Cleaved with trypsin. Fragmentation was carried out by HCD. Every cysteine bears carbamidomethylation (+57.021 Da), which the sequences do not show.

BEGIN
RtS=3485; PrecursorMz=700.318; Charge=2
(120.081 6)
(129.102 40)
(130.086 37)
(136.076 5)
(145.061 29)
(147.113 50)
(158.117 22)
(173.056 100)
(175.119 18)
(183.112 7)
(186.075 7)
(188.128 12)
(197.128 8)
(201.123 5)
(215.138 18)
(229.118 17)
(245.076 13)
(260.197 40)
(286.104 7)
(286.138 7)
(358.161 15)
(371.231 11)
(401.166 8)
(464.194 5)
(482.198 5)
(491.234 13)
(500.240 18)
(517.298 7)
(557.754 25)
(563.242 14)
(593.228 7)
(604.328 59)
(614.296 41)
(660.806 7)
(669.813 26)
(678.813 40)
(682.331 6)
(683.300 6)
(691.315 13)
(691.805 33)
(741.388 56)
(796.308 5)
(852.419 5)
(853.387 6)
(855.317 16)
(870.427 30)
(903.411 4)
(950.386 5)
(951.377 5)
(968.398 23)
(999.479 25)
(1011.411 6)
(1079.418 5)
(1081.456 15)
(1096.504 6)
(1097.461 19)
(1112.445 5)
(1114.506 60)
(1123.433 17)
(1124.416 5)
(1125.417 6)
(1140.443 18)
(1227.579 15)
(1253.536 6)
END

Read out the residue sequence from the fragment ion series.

A precursor at m/z 700.318 with charge 2+ means a neutral mass of 1398.621 Da.

y fragments, read from the C-terminus, starting with one water and one proton (19.018):
y1 147.113: +128.095 = K
y2 260.197: +113.084 = L/I
y4 517.298: +257.101 = a gap, perhaps A + W, or C(+57.02) + P, or E + Q
y5 604.328: +87.030 = S
y6 741.388: +137.060 = H
y7 870.427: +129.039 = E
y8 999.479: +129.052 = E
y9 1114.506: +115.027 = D
y10 1227.579: +113.073 = L/I
Subtracting the last y ion from MH+: 172.05 = a gap, perhaps D + G

Reading from the N-terminal end, the b series starts at a proton (1.007):
b(n) 173.056: +172.049 = a gap, perhaps D + G
b(n) 286.138: +113.082 = L/I
b(n) 401.166: +115.028 = D
b(n) 796.308: +395.142 = residues not identified by this step
b(n) 1140.443: +344.135 = residues not identified by this step
b(n) 1253.536: +113.093 = L/I
How far from the last b ion to MH+ minus water? 128.08 = K

Putting the steps together: [172.049]LDEEHS[257.101]LK. This is not a full sequence. Mass does not tell L from I, so L stands for either.

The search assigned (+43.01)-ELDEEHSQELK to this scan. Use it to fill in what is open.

The gap of 172.049 is (+43.01)-E, calculated 172.048.
The gap of 257.101 is QE, calculated 257.101.
Calculated mass 1398.626 Da; observed 1398.621 Da.

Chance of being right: 99%
Peak annotations: 129.102 (y1-H2O), 130.086 (y1-NH3), 145.061 (a1), 147.113 (y1), 173.056 (b1), 201.123 (int. LD-CO), 229.118 (int. LD), 245.076 (int. DE), 260.197 (y2), 286.138 (b2), 358.161 (int. LDE), 371.231 (y3-H2O), 401.166 (b3), 482.198 (int. EHSQ), 491.234 (y8-H2O 2+), 500.240 (y8 2+), 517.298 (y4), 557.754 (y9 2+), 604.328 (y5), 614.296 (y10 2+), 691.315 (precursor-H2O 2+), 691.805 (precursor-NH3 2+), 741.388 (y6), 796.308 (b6), 852.419 (y7-H2O), 870.427 (y7), 999.479 (y8), 1112.445 (a9), 1114.506 (y9), 1140.443 (b9), 1227.579 (y10), 1253.536 (b10)